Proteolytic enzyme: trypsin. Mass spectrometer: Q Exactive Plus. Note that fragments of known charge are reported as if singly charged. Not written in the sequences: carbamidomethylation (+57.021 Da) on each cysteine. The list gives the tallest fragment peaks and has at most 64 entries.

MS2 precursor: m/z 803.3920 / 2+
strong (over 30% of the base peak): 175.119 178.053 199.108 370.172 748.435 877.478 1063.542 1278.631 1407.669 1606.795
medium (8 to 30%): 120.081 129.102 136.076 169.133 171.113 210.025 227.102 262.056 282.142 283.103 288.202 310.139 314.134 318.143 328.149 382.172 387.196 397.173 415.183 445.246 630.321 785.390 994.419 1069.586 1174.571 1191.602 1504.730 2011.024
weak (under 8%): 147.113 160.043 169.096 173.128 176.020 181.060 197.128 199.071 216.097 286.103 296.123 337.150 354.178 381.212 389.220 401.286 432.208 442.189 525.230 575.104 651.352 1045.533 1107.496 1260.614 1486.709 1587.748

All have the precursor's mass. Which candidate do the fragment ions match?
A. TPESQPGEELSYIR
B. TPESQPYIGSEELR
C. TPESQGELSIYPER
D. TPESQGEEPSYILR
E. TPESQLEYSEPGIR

Answer D: TPESQGEEPSYILR.

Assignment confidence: confident, 99%
Assignments:
mz,ion
136.076,Y immonium
171.113,a2
175.119,y1
199.108,b2
216.097,internal SQ
227.102,internal PE
288.202,y2
296.123,internal PES-H2O
310.139,b3-H2O
314.134,internal PES
328.149,b3
397.173,b4-H2O
401.286,y3
415.183,b4
525.230,b5-H2O
748.435,y6
877.478,y7
1045.533,y9-H2O
1063.542,y9
1174.571,y10-NH3
1191.602,y10
1260.614,y11-H2O
1278.631,y11
1407.669,y12
1486.709,y13-H2O
1504.730,y13